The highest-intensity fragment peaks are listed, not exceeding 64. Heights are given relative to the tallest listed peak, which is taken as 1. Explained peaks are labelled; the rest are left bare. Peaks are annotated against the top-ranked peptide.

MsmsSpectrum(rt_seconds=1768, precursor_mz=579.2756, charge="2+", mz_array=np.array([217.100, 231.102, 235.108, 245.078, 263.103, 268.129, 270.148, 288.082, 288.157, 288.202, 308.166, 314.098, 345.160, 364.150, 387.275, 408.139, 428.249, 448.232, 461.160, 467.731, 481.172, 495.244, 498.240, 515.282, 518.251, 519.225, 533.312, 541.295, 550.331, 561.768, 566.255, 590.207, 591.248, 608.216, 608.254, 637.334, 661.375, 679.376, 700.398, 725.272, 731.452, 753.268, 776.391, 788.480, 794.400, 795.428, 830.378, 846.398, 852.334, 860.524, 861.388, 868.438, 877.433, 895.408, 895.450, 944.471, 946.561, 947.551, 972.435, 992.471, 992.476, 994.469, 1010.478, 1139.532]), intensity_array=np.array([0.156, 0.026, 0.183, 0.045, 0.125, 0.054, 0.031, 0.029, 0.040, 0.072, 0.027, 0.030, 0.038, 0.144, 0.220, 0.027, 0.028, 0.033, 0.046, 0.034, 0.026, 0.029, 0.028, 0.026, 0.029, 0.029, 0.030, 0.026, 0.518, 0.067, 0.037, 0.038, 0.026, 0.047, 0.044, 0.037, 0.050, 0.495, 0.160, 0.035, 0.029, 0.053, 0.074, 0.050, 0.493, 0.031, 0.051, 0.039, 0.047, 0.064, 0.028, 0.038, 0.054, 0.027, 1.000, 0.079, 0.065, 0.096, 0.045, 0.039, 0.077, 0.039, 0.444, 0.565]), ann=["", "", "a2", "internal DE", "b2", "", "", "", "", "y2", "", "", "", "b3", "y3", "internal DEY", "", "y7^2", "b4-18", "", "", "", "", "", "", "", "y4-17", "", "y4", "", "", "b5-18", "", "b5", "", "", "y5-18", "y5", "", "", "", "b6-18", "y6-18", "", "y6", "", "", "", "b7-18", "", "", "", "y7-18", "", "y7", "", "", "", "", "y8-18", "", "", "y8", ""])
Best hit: FDTDEYVIR (99%)
Modifications: none
Monoisotopic mass: 1156.5401 Da
Error: -2.9 ppm
Share of listed intensity explained: 64%
Backbone bonds with an ion: 7 of 8
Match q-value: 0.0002
Source protein: Peptidoglycan-associated lipoprotein (pal, A0A0H3CC28)
Neutral mass: 1156.537 Da
Stretches of unproven order: I8-R9

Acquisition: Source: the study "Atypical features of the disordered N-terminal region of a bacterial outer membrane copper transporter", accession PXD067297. Material from Caulobacter vibrioides NA1000 was analysed. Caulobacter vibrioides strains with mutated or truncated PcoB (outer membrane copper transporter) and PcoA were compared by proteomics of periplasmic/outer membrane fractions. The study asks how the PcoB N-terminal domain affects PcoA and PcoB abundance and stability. Recorded for this sample: strain: NA1000; medium: PYE. The protein sample was treated with trypsin for digestion. What were the spectra measured on? timsTOF Pro.